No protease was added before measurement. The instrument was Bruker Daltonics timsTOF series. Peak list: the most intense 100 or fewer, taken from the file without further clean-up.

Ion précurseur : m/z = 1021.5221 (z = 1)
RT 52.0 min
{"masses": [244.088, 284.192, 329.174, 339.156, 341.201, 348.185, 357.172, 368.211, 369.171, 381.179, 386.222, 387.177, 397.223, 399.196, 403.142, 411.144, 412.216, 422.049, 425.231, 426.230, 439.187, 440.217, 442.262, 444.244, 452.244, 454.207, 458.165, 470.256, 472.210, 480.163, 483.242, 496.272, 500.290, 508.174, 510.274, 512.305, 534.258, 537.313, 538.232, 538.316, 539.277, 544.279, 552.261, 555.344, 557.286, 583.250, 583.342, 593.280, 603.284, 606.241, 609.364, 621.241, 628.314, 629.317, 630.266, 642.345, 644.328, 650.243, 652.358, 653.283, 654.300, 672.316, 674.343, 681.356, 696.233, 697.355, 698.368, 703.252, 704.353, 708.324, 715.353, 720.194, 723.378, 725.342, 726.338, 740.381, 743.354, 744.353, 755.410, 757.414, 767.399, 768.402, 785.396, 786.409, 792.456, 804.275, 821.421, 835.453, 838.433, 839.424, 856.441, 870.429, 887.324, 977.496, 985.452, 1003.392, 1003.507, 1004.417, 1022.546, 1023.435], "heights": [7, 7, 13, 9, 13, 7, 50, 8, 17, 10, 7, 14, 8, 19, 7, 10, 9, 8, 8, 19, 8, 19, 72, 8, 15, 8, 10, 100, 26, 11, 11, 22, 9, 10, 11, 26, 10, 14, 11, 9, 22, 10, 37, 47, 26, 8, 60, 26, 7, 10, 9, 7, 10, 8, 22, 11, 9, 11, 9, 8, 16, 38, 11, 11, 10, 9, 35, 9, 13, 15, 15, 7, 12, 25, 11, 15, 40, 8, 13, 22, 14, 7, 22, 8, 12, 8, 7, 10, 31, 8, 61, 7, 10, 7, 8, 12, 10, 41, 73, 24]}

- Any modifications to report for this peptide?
  No modification to report.

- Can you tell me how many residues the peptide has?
  Peptide length = 10 residues.

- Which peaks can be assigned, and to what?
  470.256 b5 | 442.262 a5 | 856.441 b9 | 583.342 b6 | 357.172 b4 | 555.344 a6 | 552.261 y5 | 698.368 b7 | 838.433 b9-H2O | 785.396 b8 | 757.414 a8 | 452.244 b5-H2O | 767.399 b8-H2O | 704.353 y7-H2O | 835.453 y8 | 534.258 y5-H2O | 1003.507 prec-H2O | 786.409 b8 isotope | 839.424 b9-H2O isotope | 439.187 y4 | 284.192 LGI internal | 768.402 b8-H2O isotope

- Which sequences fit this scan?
  GELGIIDSAF (99%)

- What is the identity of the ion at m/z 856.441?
  That peak, m/z 856.441, is b9: the first 9 residues (GELGIIDSA), charge 1+.